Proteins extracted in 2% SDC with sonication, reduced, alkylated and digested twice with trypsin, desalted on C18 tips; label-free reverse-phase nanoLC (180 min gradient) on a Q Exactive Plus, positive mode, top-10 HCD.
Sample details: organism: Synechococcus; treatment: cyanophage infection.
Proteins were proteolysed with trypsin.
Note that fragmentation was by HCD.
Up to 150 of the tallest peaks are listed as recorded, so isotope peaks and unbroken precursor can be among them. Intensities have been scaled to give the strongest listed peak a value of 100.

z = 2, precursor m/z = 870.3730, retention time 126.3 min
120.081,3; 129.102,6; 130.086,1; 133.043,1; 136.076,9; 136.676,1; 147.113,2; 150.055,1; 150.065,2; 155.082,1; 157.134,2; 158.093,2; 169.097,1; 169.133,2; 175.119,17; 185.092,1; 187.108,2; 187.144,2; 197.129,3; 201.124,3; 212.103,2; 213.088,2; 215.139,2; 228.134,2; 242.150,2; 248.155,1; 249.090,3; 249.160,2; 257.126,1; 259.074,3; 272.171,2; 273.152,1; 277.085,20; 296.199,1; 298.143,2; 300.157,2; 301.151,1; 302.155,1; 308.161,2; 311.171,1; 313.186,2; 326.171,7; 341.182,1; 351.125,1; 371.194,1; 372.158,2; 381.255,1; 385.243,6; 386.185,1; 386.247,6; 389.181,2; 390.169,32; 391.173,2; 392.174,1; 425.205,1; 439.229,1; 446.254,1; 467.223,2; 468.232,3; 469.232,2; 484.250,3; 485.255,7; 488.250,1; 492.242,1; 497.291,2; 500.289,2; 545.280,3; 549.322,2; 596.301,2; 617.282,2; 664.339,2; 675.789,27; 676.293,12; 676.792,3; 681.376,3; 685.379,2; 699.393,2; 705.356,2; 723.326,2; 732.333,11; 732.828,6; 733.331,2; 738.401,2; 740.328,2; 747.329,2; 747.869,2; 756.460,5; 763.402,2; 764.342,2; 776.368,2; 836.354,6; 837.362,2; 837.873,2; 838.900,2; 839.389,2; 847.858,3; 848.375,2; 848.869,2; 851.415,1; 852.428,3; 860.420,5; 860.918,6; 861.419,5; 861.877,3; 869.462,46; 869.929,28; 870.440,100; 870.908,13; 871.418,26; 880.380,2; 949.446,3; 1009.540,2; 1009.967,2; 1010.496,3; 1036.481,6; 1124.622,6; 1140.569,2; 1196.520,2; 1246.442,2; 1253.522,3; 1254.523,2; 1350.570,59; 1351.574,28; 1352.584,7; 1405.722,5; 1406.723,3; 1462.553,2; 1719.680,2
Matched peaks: [(175.119, "y1 +R"), (545.280, "y5"), (836.354, "y7 +C[+57.0215]M"), (949.446, "y8 +L"), (1253.522, "y11 +GC[+57.0215]S"), (1350.570, "y12 +P"), (675.789, "y12^2+"), (732.333, "y13^2+ +L"), (277.085, "b2 +M[+15.9949]E"), (390.169, "b3 +L"), (158.093, "y1-NH3"), (723.326, "y13-H2O^2+"), (213.088, "b2-CH4SO"), (259.074, "b2-H2O"), (326.171, "b3-CH4SO"), (372.158, "b3-H2O"), (249.090, "a2"), (155.082, "int. PG"), (201.124, "int. SL"), (133.043, "imm C(cam)"), (391.173, "b3 M+1"), (392.174, "b3 M+2"), (676.293, "y12^2+ M+1"), (676.792, "y12^2+ M+2"), (837.362, "y7 M+1"), (1254.523, "y11 M+1"), (1351.574, "y12 M+1"), (1352.584, "y12 M+2")]
Plausible peptides:
1. M[+15.9949]ELPGC[+57.0215]SLC[+57.0215]MGNQAR, probability 99%
PTMs: oxidation on M1, carbamidomethylation on C6 and carbamidomethylation on C9
Molecular formula: C67H114N22O24S4
Precursor error: +3.2 ppm
Matched intensity: 37%
Cleavages seen: 7 of 14
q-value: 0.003